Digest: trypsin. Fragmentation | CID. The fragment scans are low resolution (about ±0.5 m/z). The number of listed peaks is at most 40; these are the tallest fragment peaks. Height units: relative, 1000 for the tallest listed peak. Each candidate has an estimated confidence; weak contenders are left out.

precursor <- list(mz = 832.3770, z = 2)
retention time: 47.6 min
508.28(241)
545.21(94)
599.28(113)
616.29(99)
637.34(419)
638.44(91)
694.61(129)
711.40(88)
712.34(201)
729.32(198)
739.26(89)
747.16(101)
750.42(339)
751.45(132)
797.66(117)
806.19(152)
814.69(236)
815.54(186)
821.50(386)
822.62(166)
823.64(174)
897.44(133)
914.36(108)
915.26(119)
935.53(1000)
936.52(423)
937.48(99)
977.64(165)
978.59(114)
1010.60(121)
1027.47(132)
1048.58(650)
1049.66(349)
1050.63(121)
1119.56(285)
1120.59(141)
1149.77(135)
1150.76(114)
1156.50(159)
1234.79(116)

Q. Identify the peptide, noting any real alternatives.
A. {"ADENDALNALEETMK": "near certain, 99%"}

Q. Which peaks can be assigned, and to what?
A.
y4 508.28
y5 637.34
y6 750.42
y7 821.50
y8 935.53
y9 1048.58
y10 1119.56
b5 545.21
b6 616.29
b7 729.32
b9 914.36
b10 1027.47
b11 1156.50
b6-NH3 599.28
b7-H2O 711.40
b7-NH3 712.34
b9-NH3 897.44
prec-H2O²⁺ 823.64
y5 M+1 638.44
y6 M+1 751.45
y7 M+1 822.62
y8 M+1 936.52
y9 M+1 1049.66
y10 M+1 1120.59

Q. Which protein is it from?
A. Phosphocarrier protein HPr (ptsH, P08877), residues 68 to 82.